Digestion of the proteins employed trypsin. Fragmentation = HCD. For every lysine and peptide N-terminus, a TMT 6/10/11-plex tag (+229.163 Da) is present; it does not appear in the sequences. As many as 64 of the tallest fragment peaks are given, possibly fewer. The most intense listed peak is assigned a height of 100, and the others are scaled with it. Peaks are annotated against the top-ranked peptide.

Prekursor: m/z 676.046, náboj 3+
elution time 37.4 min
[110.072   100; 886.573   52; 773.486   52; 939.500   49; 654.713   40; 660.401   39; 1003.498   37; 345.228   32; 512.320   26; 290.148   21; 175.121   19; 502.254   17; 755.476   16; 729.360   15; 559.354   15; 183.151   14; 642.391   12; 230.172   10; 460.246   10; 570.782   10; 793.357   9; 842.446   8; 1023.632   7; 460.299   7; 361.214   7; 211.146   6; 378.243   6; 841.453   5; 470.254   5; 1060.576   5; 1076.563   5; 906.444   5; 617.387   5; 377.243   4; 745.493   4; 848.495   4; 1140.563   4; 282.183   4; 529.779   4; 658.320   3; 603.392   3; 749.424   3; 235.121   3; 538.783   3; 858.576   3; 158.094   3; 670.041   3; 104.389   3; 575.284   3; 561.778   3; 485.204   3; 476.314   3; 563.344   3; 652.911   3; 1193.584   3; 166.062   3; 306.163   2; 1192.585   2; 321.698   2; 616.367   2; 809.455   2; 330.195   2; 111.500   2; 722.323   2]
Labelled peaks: 110.072: imm. H | 158.094: y1-17 | 175.121: y1 | 183.151: internal PI-28 | 211.146: internal PI | 230.172: whole tag | 235.121: internal HP | 282.183: internal PIA | 345.228: y3 | 361.214: b1 | 470.254: y9-64(2+) | 502.254: y9(2+) | 512.320: b7(2+) | 538.783: y10-64(2+) | 559.354: b3 | 561.778: y10-18(2+) | 570.782: y10(2+) | 575.284: y5 | 617.387: b9(2+) | 642.391: b4-18 | 652.911: b10(2+) | 654.713: p-64(3+) | 658.320: y6-64 | 660.401: b4 | 670.041: p-18(3+) | 722.323: y6 | 729.360: y7-64 | 745.493: a5 | 755.476: b5-18 | 773.486: b5 | 793.357: y7 | 841.453: b13(2+) | 842.446: y8-64 | 858.576: a6 | 886.573: b6 | 906.444: y8 | 939.500: y9-64 | 1003.498: y9 | 1023.632: b7 | 1076.563: y10-64 | 1140.563: y10
Proposed peptides:
1. MVVTLIHPIAM[Oxidation]DDGLR, 99%
Monoisotopic mass: 2025.0954 Da
Bond coverage: 12 of 15
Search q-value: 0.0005
Neutral mass: 2025.116 Da
Probable second peptide in the scan: FVSWVPDDR [z=2] - 290.148: y2 | 476.314: b2 | 563.344: b3 | 749.424: b4 | 848.495: b5 | 1060.576: b7